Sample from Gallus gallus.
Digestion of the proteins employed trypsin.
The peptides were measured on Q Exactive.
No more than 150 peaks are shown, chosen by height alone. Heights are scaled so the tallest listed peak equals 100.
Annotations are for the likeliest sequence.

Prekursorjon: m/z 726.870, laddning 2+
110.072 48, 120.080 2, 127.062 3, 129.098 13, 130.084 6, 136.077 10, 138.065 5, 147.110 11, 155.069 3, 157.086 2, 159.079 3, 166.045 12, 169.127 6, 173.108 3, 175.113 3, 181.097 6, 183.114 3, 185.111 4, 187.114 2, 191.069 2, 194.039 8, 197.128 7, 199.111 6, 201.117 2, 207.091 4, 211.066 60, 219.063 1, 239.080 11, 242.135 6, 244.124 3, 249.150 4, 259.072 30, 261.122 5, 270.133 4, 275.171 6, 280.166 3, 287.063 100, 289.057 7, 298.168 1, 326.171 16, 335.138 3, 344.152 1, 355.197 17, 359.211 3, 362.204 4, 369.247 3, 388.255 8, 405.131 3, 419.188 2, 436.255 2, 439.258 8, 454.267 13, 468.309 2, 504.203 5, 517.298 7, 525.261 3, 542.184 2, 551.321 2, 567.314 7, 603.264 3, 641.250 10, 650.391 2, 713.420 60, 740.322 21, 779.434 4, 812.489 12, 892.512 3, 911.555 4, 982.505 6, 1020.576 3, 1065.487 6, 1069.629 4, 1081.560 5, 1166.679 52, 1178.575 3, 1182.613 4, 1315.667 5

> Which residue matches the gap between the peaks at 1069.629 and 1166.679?
The spacing of 97.050 matches proline (P), whose residue mass is 97.053.

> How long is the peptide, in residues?
It contains 13 residues.

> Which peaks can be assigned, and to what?
275.171: y2, 388.255: y3, 517.298: y4, 713.420: y6, 812.489: y7, 911.555: y8, 1069.629: y10, 1166.679: y11, 1315.667: y12, 287.063: b2, 542.184: b5, 641.250: b6, 740.322: b7, 419.188: b8^2+, 1065.487: b10, 1178.575: b11, 130.084: y1-NH3, 259.072: a2, 197.128: internal-VP, 326.171: internal-PVE, 355.197: internal-PSAV, 439.258: internal-PVEL, 454.267: internal-PSAVV, 551.321: internal-PSAVVP, 567.314: internal-PVELQ, 110.072: imm. H

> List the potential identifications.
HC[Methylthio]PSAVVPVELQK
P(correct): 0.99

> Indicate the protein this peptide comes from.
Family with sequence similarity 120 member C (FAM120C, A0A8V1A545), residues 13 to 25.

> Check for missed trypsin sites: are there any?
It has none.